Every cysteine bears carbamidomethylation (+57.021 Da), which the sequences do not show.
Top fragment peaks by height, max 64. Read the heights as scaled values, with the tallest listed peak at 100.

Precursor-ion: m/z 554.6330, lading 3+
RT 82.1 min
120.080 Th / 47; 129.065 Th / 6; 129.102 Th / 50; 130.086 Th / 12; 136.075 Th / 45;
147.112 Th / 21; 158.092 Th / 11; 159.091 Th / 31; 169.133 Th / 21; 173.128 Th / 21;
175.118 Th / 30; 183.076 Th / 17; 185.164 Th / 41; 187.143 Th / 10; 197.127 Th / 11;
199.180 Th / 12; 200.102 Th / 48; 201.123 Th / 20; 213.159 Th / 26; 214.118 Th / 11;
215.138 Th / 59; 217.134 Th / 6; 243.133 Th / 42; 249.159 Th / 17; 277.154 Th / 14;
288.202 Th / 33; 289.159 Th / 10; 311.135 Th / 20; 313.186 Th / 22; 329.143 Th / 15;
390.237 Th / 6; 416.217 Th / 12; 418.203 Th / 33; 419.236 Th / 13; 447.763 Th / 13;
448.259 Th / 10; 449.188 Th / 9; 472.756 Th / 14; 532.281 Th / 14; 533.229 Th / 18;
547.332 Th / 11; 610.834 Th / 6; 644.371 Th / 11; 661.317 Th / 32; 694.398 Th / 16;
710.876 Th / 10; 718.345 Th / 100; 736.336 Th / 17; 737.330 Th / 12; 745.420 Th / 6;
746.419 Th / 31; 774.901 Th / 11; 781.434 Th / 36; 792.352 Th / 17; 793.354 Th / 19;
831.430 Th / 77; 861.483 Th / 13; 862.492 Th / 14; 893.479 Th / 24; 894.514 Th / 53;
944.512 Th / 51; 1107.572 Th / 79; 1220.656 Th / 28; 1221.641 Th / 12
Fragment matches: y7 718.345, y10 1107.572, y8 831.430, a2 215.138, y9 944.512, internal AQ 200.102, immonium Y 136.075, b2 243.133, y4 418.203, y6 661.317, y1 175.118, y11 1220.656, internal AQI 313.186, internal EAQ-H2O 311.135, y5 533.229, internal IY-CO 249.159, internal EAQ 329.143, internal IY 277.154, y9^2 472.756, y8^2 416.217, y1-NH3 158.092, y14^2 774.901, y3 289.159, y11^2 610.834, internal IYL 390.237
Candidate: IEAQIYLLGKDEGGR (prob. 99%)
Theoretical neutral mass: 1660.8784 Da
Mass error: -0.8 ppm
Cleavages seen: 12 of 14
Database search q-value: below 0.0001
Taxon: Mytilus edulis
Residues the ladder does not order: A3-Q4

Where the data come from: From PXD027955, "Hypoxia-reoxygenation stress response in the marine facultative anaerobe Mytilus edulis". The sample originates from Mytilus edulis. The sample: material: digestive gland mitochondria; extract: phosphoprotein enrichment; treatment: hypoxia-reoxygenation (10 min anoxia, 15 min reoxygenation). Peptides were produced with trypsin as the protease. The instrument was Q Exactive.